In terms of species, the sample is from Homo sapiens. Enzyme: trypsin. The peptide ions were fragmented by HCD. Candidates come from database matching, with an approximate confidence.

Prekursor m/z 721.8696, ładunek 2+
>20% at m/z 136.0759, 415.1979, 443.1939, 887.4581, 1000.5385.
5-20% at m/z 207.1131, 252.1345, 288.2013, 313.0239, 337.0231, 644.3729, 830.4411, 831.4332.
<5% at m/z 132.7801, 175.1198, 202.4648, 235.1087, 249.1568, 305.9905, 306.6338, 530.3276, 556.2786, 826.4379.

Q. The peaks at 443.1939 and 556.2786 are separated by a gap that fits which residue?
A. Gap of 113.0847 observed, consistent with residue mass 113.0841 for leucine or isoleucine (L/I).

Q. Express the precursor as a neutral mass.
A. M = (m/z − 1.00728) × 2 = 1441.725 Da.

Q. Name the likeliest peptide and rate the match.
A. [Gln->pyro-Glu]-QPAYLGGENLELR (prob. 0.99)

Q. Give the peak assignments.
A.
887.4581 y8+
415.1979 a4+
443.1939 b4+
136.0759 imm(Y)
1000.5385 y9+
207.1131 int(AY-CO)
830.4411 y7+
644.3729 y5+
252.1345 a3+
288.2013 y2+
556.2786 b5+
530.3276 y4+
235.1087 int(AY)
175.1198 y1+